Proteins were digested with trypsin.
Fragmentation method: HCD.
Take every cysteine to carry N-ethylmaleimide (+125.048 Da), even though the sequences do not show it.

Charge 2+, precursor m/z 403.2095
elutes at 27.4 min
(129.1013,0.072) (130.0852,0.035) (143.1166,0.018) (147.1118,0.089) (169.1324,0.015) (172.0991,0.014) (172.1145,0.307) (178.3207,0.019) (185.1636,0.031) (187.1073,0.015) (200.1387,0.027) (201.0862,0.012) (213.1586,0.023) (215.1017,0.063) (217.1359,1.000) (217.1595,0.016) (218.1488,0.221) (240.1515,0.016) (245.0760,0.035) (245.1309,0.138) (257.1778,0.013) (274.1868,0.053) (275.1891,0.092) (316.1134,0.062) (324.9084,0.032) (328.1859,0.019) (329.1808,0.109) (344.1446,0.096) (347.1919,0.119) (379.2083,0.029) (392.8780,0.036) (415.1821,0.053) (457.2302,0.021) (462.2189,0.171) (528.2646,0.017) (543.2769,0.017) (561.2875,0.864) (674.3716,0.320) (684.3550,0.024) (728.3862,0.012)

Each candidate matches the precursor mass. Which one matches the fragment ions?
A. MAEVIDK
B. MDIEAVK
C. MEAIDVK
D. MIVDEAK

Result: D, MIVDEAK. Matches (b and y ions) = 2 for A, 2 for B, 2 for C and 7 for D.

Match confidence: almost certain, 99%
Fragment matches: 129.10 [y(1)-H2O+] | 130.09 [y(1)-NH3+] | 147.11 [y(1)+] | 185.16 [int(IV-CO)] | 187.11 [int(VD-CO)] | 200.14 [y(2)-H2O+] | 201.09 [int(EA)] | 213.16 [int(IV)] | 215.10 [int(VD)] | 217.14 [a(2)+] | 218.15 [y(2)+] | 245.08 [int(DE)] | 245.13 [b(2)+] | 316.11 [int(DEA)] | 328.19 [int(IVD)] | 329.18 [y(3)-H2O+] | 344.14 [int(VDE)] | 347.19 [y(3)+] | 415.18 [int(VDEA)] | 457.23 [int(IVDE)] | 462.22 [y(4)+] | 543.28 [y(5)-H2O+] | 561.29 [y(5)+] | 674.37 [y(6)+]